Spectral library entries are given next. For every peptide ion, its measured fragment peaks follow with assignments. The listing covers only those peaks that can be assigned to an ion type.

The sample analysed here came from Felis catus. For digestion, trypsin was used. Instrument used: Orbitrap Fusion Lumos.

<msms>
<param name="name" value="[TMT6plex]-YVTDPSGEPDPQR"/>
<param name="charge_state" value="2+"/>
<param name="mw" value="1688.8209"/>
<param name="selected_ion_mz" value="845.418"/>
<mzs>175.118 226.118 230.169 365.238 382.218 383.203 393.232 400.229 464.307 492.301 583.235 593.347 612.308 690.367 708.375 949.470 964.447 982.454 1078.523 1290.599</mzs>
<intensities>1339 544 2603 895 399 1016 2065 10000 528 1444 389 519 800 363 6650 349 331 5513 872 2131</intensities>
<annotation>"y1" "internal PQ" "whole tag" "a1" "y3-H2O" "y3-NH3" "b1" "y3" "a2" "b2" "internal PSGEPD" "b3" "y5" "b4-H2O" "b4" "b7" "y9-H2O" "y9" "b8" "b10"</annotation>
</msms>
Confidence in the match: 99%

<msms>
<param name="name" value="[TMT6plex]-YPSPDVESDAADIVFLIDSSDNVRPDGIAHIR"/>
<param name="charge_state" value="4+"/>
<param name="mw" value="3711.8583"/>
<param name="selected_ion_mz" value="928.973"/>
<mzs>102.055 110.071 120.081 136.075 175.119 213.087 229.118 230.170 258.108 288.204 314.098 332.108 360.230 365.239 373.136 393.234 559.307 577.318 624.353 666.405 760.390 768.898 789.398 817.894 826.412 878.485 882.954 888.466 930.988 939.494 989.509 1004.523 1013.027 1013.530 1017.509 1054.056 1062.563 1063.065 1119.102 1119.608 1176.618 1177.118 1212.139 1219.568 1305.168 1476.671</mzs>
<intensities>637 790 1165 858 2554 1023 906 1376 1119 670 791 1031 522 676 628 2795 643 5225 3064 6694 690 5850 10000 648 2852 2435 4067 6553 813 3447 645 1172 5806 8491 3589 938 4041 7651 1422 2844 1547 3511 1400 1637 588 1587</intensities>
<annotation>"imm(E)" "imm(H)" "imm(F)" "imm(Y)" "y1" "internal PD" "internal VE" "whole tag" "internal DAA" "y2" "internal ESD-H2O" "internal ESD" "internal IVF" "a1" "internal DAAD" "b1" "b3-H2O" "b3" "y11^2+" "y6" "y14-NH3^2+" "y14^2+" "b5" "y15-NH3^2+" "y15^2+" "y8" "y16^2+" "b6" "y17-NH3^2+" "y17^2+" "a7" "y18-NH3^2+" "y18^2+" "y18^2+ isotope" "b7" "y19-NH3^2+" "y19^2+" "y19^2+ isotope" "y20^2+" "y20^2+ isotope" "y21^2+" "y21^2+ isotope" "y22^2+" "b9" "y24^2+" "b12"</annotation>
</msms>
Confidence in the match: 99%